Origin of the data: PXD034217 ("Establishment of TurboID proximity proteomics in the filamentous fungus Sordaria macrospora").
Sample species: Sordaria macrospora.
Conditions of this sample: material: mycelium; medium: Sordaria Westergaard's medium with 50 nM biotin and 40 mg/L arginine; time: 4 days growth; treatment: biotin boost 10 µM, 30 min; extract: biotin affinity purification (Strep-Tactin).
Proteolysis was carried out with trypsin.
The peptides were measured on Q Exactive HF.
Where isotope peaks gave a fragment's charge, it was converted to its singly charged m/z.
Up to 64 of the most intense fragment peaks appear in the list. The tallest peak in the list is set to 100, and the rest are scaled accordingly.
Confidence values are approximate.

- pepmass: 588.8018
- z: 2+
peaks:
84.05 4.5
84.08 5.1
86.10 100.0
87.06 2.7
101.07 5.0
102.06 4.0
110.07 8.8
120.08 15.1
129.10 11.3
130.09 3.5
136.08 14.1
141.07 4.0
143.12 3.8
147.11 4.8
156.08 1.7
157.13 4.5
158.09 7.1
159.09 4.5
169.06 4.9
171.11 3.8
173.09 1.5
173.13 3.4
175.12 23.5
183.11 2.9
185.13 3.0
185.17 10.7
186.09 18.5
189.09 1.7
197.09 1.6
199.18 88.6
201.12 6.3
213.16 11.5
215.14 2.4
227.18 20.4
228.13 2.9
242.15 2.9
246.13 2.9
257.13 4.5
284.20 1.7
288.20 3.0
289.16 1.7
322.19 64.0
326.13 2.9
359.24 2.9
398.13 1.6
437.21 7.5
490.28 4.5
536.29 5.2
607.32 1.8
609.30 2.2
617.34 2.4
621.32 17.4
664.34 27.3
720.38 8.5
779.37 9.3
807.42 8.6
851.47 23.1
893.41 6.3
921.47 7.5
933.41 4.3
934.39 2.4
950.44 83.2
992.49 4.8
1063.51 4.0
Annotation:
86.10,imm(L/I)
199.18,a2
950.44,y9
322.19,y2
664.34,y6
175.12,y1
227.18,b2
120.08,imm(F)
779.37,y7
437.21,y3
158.09,y1-NH3
893.41,y8
536.29,y4
933.41,y9-NH3
1063.51,y10
171.11,int. IG
143.12,int. IG-CO
228.13,int. GAV
87.06,imm(N)
607.32,y5
284.20,b3
What it could be:
1. LIGNDGAVDFR (0.99)
Molecular formula: C51H81N15O17
Calculated mass: 1175.5935 Da
Bond coverage: 10 of 10
Source protein: RuvB-like helicase (SMACR_04189, A0A8S8ZG98)
Organism: Sordaria macrospora
Neutral mass: 1175.589 Da